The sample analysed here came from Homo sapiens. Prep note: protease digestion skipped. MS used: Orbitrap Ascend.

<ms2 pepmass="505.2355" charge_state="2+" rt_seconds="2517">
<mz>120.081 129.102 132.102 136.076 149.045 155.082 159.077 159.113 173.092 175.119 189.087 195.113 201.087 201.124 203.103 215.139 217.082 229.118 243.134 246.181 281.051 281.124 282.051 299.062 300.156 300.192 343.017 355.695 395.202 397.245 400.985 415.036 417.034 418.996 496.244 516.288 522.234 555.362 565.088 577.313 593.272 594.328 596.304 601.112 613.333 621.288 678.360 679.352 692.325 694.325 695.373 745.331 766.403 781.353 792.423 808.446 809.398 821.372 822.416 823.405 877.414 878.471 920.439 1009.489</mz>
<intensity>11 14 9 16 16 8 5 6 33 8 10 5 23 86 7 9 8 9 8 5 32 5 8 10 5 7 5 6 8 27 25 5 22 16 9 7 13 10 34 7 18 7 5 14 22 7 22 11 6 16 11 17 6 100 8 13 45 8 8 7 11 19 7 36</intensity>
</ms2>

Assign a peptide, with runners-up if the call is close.
DISTAMSER
How sure: 99%

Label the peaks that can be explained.
mz,ion
175.119,y1
201.124,a2
229.118,b2
522.234,y4
593.272,y5
694.325,y6
781.353,y7
877.414,y8-NH3

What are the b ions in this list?
b2.